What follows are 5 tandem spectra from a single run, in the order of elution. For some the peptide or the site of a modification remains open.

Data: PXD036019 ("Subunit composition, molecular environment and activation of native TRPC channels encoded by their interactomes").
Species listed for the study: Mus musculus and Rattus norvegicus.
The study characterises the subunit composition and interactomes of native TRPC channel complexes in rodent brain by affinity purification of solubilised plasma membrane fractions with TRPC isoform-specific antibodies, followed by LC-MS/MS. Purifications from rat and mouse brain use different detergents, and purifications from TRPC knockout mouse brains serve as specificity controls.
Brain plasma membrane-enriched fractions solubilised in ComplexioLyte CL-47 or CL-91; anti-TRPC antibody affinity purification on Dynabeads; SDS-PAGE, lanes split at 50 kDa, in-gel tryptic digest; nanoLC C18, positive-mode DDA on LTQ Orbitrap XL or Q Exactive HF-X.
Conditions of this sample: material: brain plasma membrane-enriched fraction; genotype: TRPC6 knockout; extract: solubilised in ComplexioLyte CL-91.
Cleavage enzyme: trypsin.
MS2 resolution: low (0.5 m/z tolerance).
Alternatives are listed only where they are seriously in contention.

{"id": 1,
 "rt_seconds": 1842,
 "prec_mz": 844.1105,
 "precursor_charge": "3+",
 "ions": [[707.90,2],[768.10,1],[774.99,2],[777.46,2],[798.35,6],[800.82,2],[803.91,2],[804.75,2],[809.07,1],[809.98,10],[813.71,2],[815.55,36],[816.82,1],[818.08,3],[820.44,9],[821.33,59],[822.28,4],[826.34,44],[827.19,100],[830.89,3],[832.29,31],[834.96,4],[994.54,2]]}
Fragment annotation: no ion series assigned
Likeliest peptide: unknown

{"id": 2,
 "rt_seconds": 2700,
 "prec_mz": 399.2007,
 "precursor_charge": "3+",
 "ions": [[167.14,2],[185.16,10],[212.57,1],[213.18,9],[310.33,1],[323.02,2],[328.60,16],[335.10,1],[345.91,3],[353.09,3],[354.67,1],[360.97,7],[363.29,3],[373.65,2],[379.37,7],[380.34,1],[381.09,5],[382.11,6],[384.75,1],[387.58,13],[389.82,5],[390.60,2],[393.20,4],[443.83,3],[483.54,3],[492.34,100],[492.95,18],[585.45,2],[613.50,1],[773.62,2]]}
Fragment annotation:
mz,ion
387.58,y6^2
443.83,y7^2
492.34,y8^2
328.60,y8^3
213.18,b2
483.54,y8-H2O^2
185.16,a2
Likeliest peptide: DPPLSITHC[Carbamidomethyl]R
Est. probability: 0.90

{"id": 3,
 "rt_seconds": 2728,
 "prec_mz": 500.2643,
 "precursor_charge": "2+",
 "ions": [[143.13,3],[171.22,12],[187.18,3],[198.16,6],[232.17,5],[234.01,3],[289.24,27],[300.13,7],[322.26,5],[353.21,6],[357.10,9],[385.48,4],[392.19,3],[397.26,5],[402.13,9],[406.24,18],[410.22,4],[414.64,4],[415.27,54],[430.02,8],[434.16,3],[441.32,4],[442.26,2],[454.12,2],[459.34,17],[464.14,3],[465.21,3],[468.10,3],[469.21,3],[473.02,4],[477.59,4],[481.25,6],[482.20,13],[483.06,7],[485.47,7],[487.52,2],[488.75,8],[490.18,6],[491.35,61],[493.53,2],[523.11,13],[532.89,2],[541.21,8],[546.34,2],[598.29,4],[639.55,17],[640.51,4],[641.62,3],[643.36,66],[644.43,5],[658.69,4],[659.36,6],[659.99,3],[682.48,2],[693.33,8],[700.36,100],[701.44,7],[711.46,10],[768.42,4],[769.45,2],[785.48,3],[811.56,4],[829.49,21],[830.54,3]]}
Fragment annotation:
mz,ion
232.17,y2
289.24,y3
402.13,y4
459.34,y5
546.34,y6
643.36,y7
700.36,y8
829.49,y9
415.27,y9^2
171.22,b2
300.13,b3
357.10,b4
454.12,b5
541.21,b6
598.29,b7
711.46,b8
768.42,b9
406.24,y9-H2O^2
523.11,b6-H2O
693.33,b8-H2O
143.13,a2
491.35,parent-H2O^2
644.43,y7 13C
701.44,y8 13C
830.54,y9 13C
Likeliest peptide: GLEGPSGLGGR
Est. probability: 0.99

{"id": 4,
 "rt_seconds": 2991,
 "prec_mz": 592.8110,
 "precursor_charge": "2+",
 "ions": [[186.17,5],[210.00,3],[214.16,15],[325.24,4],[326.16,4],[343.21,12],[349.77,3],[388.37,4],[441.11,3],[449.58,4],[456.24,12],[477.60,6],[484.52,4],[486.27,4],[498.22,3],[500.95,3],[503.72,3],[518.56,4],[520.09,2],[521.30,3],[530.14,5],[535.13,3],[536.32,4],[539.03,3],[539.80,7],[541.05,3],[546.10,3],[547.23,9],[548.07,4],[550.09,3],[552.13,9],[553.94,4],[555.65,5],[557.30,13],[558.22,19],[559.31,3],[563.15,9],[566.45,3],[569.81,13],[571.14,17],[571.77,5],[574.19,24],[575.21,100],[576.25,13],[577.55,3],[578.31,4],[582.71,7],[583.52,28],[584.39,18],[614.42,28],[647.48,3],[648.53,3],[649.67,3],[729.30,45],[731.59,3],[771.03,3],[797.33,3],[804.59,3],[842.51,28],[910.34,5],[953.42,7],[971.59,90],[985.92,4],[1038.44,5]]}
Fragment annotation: no ion series assigned
Likeliest peptide: no reliable match

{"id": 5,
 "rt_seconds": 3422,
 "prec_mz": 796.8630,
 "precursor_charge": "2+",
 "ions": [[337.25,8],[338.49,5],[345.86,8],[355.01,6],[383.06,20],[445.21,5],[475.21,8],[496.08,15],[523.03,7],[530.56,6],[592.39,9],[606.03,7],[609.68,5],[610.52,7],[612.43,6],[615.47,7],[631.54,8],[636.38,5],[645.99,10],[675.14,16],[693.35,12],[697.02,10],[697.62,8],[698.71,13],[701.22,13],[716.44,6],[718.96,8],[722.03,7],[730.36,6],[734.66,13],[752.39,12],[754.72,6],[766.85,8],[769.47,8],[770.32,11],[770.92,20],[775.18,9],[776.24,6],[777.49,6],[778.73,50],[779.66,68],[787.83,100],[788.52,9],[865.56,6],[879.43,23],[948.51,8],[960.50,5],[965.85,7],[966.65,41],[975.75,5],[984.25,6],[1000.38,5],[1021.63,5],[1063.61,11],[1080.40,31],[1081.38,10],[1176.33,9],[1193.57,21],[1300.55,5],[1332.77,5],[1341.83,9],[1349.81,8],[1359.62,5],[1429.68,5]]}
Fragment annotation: no ion series assigned
Likeliest peptide: no peptide assigned